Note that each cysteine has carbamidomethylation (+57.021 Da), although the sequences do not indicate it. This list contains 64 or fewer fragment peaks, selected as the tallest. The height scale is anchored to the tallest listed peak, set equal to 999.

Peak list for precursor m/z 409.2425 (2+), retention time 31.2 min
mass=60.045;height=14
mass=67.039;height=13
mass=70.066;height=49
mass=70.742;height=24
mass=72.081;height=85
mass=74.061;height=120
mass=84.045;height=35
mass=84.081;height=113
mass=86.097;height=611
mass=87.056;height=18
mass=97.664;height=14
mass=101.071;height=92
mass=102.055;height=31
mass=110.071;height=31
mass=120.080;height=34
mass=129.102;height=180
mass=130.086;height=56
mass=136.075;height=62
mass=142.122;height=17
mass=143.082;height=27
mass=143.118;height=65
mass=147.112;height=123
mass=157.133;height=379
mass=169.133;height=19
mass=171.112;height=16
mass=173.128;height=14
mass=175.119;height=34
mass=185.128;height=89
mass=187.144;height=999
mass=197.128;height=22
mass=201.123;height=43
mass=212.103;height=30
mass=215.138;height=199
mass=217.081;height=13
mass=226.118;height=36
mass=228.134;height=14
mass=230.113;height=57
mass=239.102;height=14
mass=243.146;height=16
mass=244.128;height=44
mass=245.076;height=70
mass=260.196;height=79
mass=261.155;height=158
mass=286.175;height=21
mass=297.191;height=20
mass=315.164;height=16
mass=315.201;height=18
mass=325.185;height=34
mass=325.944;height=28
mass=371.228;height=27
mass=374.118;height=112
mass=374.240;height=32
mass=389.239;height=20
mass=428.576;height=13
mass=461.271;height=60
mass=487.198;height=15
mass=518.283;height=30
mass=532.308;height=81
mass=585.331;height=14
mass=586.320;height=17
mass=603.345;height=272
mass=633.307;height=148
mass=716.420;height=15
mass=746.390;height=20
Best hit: TLAASLNK 99%
Formula: C35H64N10O12
Share of listed intensity explained: 74%
Annotated peaks: a2 187.144, imm(L/I) 86.097, LA-CO internal 157.133, y6 603.345, b2 215.138, y1-H2O 129.102, y2 261.155, y1 147.112, a1 74.061, imm(K-NH3) 84.081, LA internal 185.128, y5 532.308, y4 461.271, AAS internal 230.113, y1-NH3 130.086, y2-NH3 244.128, SL internal 201.123, y3 374.240, AAS-H2O internal 212.103, AA internal 143.082, b2-H2O 197.128, b3 286.175, imm(N) 87.056, y6-NH3 586.320, SLN internal 315.164, y2-H2O 243.146, SL-CO internal 173.128, y6-H2O 585.331, imm(S) 60.045, LN internal 228.134

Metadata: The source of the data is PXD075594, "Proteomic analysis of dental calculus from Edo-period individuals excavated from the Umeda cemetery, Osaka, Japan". Calculus (<10 mg) decalcified with EDTA (Tryps-IN protocol); EDTA supernatant and washed pellet fractions digested with trypsin and Lys-C, C18 StageTip cleanup; LC-MS/MS on Orbitrap Q Exactive Plus. Experimental condition: organism: Homo sapiens; material: dental calculus (archaeological). Protease used: trypsin. Measured on Q Exactive Plus (HCD).